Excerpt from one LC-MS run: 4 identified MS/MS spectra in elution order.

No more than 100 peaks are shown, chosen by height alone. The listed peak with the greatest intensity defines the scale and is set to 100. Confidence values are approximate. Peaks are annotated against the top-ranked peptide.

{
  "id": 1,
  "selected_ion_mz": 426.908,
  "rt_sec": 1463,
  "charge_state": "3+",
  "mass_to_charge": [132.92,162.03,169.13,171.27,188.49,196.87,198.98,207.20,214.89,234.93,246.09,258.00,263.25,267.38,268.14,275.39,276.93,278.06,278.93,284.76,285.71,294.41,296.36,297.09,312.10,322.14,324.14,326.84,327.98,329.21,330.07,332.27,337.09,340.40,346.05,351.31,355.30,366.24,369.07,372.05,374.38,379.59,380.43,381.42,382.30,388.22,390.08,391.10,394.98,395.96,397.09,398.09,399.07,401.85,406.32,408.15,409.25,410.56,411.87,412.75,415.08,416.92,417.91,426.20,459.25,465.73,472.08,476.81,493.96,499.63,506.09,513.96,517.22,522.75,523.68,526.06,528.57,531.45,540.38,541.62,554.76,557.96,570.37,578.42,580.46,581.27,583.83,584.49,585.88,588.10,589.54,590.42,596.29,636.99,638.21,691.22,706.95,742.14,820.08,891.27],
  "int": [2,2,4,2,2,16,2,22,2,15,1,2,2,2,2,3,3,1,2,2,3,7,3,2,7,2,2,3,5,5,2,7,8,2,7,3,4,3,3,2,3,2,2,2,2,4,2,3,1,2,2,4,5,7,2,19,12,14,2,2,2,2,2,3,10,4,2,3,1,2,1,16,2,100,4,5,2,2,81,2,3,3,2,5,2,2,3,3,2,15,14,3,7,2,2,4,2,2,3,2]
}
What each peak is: 522.75 is y(9) 2+; 207.20 is a(2); 513.96 is y(9)-H2O 2+; 234.93 is b(2); 588.10 is y(5); 410.56 is b(7) 2+; 459.25 is y(4); 337.09 is b(6)-H2O 2+; 596.29 is y(10) 2+; 388.22 is y(3); 691.22 is b(6); 465.73 is y(8) 2+; 351.31 is y(6) 2+
ID: SFNKTLEALQK - 99%
PTMs: none | Theoretical neutral mass: 1277.6980 Da | Explained intensity: 38% | Source protein: Malonyl CoA-acyl carrier protein transacylase (C8U37_10976, A0A2T5IKG3) | Position in protein: 298-308 | Neutral mass: 1277.702 Da

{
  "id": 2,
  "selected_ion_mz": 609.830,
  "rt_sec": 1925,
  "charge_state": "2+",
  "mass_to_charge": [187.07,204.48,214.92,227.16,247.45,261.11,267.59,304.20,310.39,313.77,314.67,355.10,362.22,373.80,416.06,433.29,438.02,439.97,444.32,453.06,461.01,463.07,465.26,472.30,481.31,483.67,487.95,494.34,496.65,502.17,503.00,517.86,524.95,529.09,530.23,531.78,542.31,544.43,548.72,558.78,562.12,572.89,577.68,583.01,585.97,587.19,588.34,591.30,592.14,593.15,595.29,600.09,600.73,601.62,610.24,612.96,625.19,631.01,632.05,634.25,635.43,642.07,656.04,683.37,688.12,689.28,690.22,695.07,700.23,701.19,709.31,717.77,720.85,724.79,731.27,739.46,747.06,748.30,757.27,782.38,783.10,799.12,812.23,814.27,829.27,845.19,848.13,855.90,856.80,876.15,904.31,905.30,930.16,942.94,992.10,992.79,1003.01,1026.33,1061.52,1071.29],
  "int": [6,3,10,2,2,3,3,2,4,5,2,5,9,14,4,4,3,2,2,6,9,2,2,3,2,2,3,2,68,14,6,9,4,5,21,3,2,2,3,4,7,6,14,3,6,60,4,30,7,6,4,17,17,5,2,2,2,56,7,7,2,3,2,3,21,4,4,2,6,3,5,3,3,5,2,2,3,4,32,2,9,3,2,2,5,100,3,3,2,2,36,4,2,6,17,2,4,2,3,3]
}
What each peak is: 587.19 is y(7); 631.01 is b(6); 904.31 is y(10); 757.27 is y(9); 688.12 is b(7); 530.23 is y(6); 600.09 is precursor-H2O 2+; 502.17 is y(11) 2+; 214.92 is b(2); 461.01 is b(4); 517.86 is b(5); 362.22 is y(4); 632.05 is b(6) iso1; 700.23 is y(8); 416.06 is y(5)-NH3; 905.30 is y(10) iso1; 689.28 is b(7) iso1; 588.34 is y(7) iso1; 701.19 is y(8) iso1; 1071.29 is b(12)
ID: DVVFGIGPAGTGK at M+1 - 90% or LLM[Oxidation]PEFPVEK - 5%
More than one sequence is compatible with the scan.
PTMs: none | Theoretical neutral mass: 1216.6452 Da | Explained intensity: 39% | Neutral mass: 1217.645 Da (M+1 peak)

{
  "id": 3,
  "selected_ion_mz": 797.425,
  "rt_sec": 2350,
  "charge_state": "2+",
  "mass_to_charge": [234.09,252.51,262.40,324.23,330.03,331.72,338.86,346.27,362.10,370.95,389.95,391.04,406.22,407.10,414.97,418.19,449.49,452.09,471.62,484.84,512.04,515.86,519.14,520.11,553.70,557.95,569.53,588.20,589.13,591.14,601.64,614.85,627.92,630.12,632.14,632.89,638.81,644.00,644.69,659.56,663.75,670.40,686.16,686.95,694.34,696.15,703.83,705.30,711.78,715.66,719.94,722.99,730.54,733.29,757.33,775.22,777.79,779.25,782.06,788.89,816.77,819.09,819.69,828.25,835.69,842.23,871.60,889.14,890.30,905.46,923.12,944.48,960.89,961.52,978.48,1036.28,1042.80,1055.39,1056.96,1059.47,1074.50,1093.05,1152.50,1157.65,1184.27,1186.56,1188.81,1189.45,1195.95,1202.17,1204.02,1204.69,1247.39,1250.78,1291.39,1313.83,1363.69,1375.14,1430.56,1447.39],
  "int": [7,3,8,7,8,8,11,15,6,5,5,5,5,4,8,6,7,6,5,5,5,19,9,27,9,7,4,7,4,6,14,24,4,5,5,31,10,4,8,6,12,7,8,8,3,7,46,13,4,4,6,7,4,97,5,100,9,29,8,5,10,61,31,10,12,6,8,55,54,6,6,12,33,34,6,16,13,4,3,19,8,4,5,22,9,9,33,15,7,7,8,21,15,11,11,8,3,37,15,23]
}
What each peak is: 775.22 is b(8); 819.09 is y(8); 889.14 is b(9); 890.30 is y(9); 961.52 is y(10); 632.89 is b(6); 520.11 is b(5); 1447.39 is b(15); 1189.45 is y(12); 1430.56 is b(15)-NH3; 705.30 is y(7); 1291.39 is b(13); 519.14 is y(5)-H2O; 1186.56 is b(12)-H2O; 686.16 is b(7)-H2O; 644.69 is y(13) 2+; 1074.50 is y(11); 591.14 is y(6)-NH3; 757.33 is b(8)-H2O; 389.95 is y(4)
ID: ASFVDIAANPAFSGVK - 99%
PTMs: none | Theoretical neutral mass: 1592.8199 Da | Explained intensity: 36% | Source protein: Putative patatin/cPLA2 family phospholipase (C8U37_10845, A0A2T5IKX4) | Position in protein: 62-77 | Neutral mass: 1592.835 Da

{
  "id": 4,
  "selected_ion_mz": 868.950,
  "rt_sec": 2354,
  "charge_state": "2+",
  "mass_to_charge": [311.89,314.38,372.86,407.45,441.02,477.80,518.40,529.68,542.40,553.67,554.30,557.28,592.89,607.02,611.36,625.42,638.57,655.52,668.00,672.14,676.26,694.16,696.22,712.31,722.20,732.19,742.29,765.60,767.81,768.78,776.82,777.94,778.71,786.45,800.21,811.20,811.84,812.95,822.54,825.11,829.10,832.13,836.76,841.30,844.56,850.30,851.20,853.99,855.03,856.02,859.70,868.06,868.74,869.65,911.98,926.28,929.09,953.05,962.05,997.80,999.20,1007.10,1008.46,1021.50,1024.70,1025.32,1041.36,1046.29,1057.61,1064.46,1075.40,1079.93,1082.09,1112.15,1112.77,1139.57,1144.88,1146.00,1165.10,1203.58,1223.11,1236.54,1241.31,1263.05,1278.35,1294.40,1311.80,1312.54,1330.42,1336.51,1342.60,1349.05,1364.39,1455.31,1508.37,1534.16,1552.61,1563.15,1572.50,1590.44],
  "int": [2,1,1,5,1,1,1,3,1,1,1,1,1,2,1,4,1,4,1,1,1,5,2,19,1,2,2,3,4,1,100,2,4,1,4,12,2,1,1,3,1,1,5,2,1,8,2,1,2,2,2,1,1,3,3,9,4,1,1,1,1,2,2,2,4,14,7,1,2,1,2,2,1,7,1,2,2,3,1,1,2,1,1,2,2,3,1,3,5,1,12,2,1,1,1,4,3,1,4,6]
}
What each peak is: 776.82 is y(14) 2+; 712.31 is y(6); 1025.32 is b(10); 1342.60 is y(12); 811.20 is y(7) or b(8); 926.28 is y(8) or b(9); 1041.36 is y(9); 1590.44 is b(15); 1330.42 is b(13); 694.16 is y(6)-H2O; 1572.50 is b(15)-H2O; 625.42 is b(6); 767.81 is y(14)-H2O 2+; 1552.61 is y(14); 1312.54 is b(13)-H2O; 859.70 is precursor-H2O 2+
ID: AIPITEADDVGTM[Oxidation]FLK - 99%
PTMs: oxidation on M13 | Theoretical neutral mass: 1735.8702 Da | Explained intensity: 58% | Source protein: Methionyl-tRNA formyltransferase (fmt, A0A2T5IRG2) | Position in protein: 153-168 | Neutral mass: 1735.885 Da

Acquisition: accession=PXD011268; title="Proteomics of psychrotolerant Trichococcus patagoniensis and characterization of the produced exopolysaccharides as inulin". Material from Trichococcus patagoniensis was analysed. Conditions of this sample: strain: DSM 18806T; material: cells; treatment: growth at 30 °C; extract: French press lysate, in-gel tryptic digest; fraction: gel slice c. Proteolytic enzyme: trypsin. Instrument and fragmentation method: LTQ Orbitrap, CID. Fragment tolerance: 0.5 m/z.